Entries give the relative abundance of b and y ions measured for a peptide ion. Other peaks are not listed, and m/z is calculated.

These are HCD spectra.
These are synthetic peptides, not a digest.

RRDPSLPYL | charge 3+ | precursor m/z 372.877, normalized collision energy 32
132.102  520 <y1>, 214.622  248 <b3²⁺>, 306.664  641 <b5²⁺>, 313.210  41 <b2>, 363.206  1000 <b6²⁺>, 411.733  435 <b7²⁺>, 428.236  98 <b3>, 493.264  117 <b8²⁺>
725.405  72 <b6>

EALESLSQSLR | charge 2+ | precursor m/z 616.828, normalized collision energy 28
175.119  70 <y1>, 201.087  349 <b2>, 288.203  43 <y2>, 295.666  2 <y5²⁺>, 314.171  156 <b3>, 352.208  6 <y6²⁺>, 375.235  156 <y3>, 395.725  11 <y7²⁺>
443.214  60 <b4>, 460.246  18 <y8²⁺>, 503.294  163 <y4>, 516.788  85 <y9²⁺>, 530.246  34 <b5>, 552.306  6 <y10²⁺>, 590.326  776 <y5>, 643.330  20 <b6>
703.410  345 <y6>, 730.362  9 <b7>, 790.442  1000 <y7>, 858.420  2 <b8>, 919.484  596 <y8>, 1032.568  178 <y9>, 1103.605  11 <y10>

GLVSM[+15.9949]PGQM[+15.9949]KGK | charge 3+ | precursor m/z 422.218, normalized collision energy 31
147.113  40 <y1>, 171.113  261 <b2>, 204.134  68 <y2>, 270.181  20 <b3>, 332.229  36 <y3>, 332.676  10 <y6²⁺>, 357.213  6 <b4>, 381.202  366 <y7²⁺>
454.720  149 <y8²⁺>, 479.265  31 <y4>, 498.236  262 <y9²⁺>, 504.249  11 <b5>, 531.260  10 <b10²⁺>, 547.770  203 <y10²⁺>, 607.323  25 <y5>, 664.345  83 <y6>
761.397  1000 <y7>, 908.433  21 <y8>, 995.465  20 <y9>

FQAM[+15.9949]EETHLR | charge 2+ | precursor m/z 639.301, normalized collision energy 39
175.119  935 <y1>, 276.134  1000 <b2>, 288.203  357 <y2>, 347.171  294 <b3>, 425.262  470 <y3>, 466.219  28 <y7²⁺>, 526.310  988 <y4>, 552.245  30 <b9²⁺>
655.352  768 <y5>, 784.395  847 <y6>, 931.430  108 <y7>, 1002.467  187 <y8>

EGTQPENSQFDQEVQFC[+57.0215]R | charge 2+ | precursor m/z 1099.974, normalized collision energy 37
175.119  345 <y1>, 187.071  163 <b2>, 288.119  104 <b3>, 335.150  376 <y2>, 416.178  54 <b4>, 482.218  536 <y3>, 513.230  43 <b5>, 610.277  758 <y4>
642.273  29 <b6>, 709.345  579 <y5>, 838.388  333 <y6>, 892.389  21 <y14²⁺>, 966.446  1000 <y7>, 1081.473  486 <y8>, 1228.542  546 <y9>, 1356.600  203 <y10>
1443.632  330 <y11>, 1557.675  179 <y12>, 1686.718  60 <y13>, 1783.770  336 <y14>

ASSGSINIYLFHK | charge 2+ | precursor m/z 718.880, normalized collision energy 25
147.113  153 <y1>, 159.076  118 <b2>, 284.172  302 <y2>, 303.130  53 <b4>, 390.162  141 <b5>, 431.240  317 <y3>, 503.246  55 <b6>, 544.324  244 <y4>
567.819  107 <y9²⁺>, 596.330  295 <y10²⁺>, 617.289  34 <b7>, 639.846  926 <y11²⁺>, 683.362  392 <y12²⁺>, 707.388  751 <y5>, 730.373  223 <b8>, 820.472  316 <y6>
893.436  59 <b9>, 934.515  1000 <y7>, 1047.599  424 <y8>, 1134.631  225 <y9>, 1278.684  230 <y11>, 1290.648  136 <b12>

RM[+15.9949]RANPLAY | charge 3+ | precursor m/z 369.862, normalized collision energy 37
182.081  644 <y1>, 230.626  27 <b3²⁺>, 253.118  62 <y2>, 266.145  27 <b4²⁺>, 304.144  5 <b2>, 323.166  1000 <b5²⁺>, 371.693  137 <b6²⁺>, 428.235  99 <b7²⁺>
460.245  5 <b3>, 463.753  13 <b8²⁺>, 645.325  7 <b5>, 742.378  11 <b6>